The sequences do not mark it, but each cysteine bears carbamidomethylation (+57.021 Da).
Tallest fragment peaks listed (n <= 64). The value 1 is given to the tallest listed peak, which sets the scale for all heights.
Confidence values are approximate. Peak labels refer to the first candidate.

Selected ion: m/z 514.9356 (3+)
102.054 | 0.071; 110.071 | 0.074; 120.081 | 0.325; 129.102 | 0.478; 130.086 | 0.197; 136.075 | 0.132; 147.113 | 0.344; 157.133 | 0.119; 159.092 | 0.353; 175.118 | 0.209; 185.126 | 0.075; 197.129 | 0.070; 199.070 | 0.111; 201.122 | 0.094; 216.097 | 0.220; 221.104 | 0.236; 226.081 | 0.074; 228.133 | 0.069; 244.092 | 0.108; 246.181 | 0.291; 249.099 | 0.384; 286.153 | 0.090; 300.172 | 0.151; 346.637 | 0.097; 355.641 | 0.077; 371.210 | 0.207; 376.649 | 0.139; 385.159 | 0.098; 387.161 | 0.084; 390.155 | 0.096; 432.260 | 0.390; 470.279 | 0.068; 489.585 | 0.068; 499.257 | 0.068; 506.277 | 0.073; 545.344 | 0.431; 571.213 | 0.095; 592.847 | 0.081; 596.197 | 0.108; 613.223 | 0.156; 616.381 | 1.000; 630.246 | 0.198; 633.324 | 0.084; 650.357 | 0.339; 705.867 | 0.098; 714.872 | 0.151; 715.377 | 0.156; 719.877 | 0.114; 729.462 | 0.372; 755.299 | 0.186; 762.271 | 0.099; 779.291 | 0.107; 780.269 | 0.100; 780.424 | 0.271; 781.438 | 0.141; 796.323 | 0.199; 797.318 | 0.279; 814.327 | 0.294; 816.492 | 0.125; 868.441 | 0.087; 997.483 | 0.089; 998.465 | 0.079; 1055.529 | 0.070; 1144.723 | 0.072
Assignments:
y(1) 147.11
y(2) 246.18
y(3) 432.26
y(4) 545.34
y(5) 616.38
y(6) 729.46
y(7) 816.49
y(10) 2+ 592.85
y(11) 2+ 650.36
y(12) 2+ 714.87
b(2) 244.09
b(5) 630.25
b(7) 814.33
b(9) 998.47
y(1)-H2O 129.10
y(1)-NH3 130.09
y(9)-NH3 2+ 506.28
y(12)-H2O 2+ 705.87
b(2)-H2O 226.08
b(5)-NH3 613.22
b(6)-NH3 2+ 355.64
b(7)-H2O 796.32
b(7)-NH3 797.32
a(2) 216.10
int LA-CO 157.13
int LA 185.13
int SL 201.12
int WV 286.15
int LW 300.17
int ALW 371.21
int DRD 387.16
imm(E) 102.05
imm(W) 159.09
y(12) 2+ iso1 715.38
Hits: {"NEDRDPSLALWVK": "99%"}
Modified residues: none | Matched intensity: 66% | Bonds covered: 11 of 12 | Neutral mass: 1541.785 Da

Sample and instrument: The sample: run type: standard. Fragmented by HCD. Material: synthetic peptides.